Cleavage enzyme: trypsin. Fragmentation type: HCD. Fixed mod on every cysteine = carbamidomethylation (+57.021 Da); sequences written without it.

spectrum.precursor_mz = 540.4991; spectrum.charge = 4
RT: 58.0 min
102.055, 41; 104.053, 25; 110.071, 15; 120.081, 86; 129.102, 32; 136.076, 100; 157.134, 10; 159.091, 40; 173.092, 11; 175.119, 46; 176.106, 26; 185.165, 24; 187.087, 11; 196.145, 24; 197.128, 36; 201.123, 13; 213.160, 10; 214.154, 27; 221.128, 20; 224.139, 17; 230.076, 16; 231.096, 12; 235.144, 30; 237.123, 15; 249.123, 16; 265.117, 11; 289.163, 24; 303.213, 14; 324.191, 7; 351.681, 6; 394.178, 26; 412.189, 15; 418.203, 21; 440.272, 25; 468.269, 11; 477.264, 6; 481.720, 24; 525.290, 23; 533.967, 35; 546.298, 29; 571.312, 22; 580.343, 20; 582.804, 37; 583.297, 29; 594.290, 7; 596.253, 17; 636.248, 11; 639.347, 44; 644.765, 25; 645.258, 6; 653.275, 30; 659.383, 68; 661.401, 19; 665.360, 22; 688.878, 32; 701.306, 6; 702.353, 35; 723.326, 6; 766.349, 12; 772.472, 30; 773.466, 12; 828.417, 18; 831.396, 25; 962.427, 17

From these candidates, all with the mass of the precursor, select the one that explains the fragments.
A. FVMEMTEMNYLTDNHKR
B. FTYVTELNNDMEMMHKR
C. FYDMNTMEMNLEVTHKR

Answer B: FTYVTELNNDMEMMHKR.

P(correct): 99%
Assigned peaks: Y immonium (136.076), F immonium (120.081), y1 (175.119), E immonium (102.055), y5 (702.353), y10 2+ (653.275), b3-H2O (394.178), y10-NH3 2+ (644.765), y3 (440.272), y6 (831.396), M immonium (104.053), y7 2+ (481.720), y4 (571.312), a2 (221.128), y7 (962.427), y9 2+ (596.253), b2 (249.123), H immonium (110.071), b3 (412.189), y2 (303.213), b5-H2O (594.290), y5 2+ (351.681), y11-NH3 2+ (701.306), b6-H2O (723.326)